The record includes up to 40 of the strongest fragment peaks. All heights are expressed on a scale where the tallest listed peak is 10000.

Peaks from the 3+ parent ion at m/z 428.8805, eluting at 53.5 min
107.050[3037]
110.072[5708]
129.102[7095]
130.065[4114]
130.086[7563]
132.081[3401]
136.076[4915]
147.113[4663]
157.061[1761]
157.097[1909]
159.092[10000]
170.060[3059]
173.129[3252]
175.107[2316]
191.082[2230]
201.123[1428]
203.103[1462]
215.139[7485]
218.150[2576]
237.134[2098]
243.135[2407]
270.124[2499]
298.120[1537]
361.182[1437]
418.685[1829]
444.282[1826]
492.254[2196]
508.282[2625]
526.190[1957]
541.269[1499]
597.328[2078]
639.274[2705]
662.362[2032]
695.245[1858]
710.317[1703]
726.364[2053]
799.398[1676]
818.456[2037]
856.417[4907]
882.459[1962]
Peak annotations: 159.09 (immonium W) | 130.09 (y1-NH3) | 215.14 (a2) | 129.10 (y1-H2O) | 110.07 (immonium H) | 856.42 (y8) | 147.11 (y1) | 218.15 (y2) | 243.14 (b2) | 597.33 (y5) | 799.40 (y7) | 201.12 (y2-NH3)
Sequence: IEWGSDEHLAK
Conf.: secure, 99%
Other candidates: none found
PTMs: none
Elemental formula: C57H85N15O19
Calculated monoisotopic mass: 1283.6146 Da
Bond coverage: 6 of 10
Precursor neutral mass: 1283.620 Da
Stretches of unproven order: I1-E2, S5-D6, E7-L9

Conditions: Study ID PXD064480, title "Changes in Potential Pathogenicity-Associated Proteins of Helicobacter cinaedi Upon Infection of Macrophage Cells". Organism(s): Helicobacter cinaedi CCUG 18818 = ATCC BAA-847. Sample conditions: strain: ATCC BAA-847. Cleaved with trypsin. MS instrument: Q Exactive HF.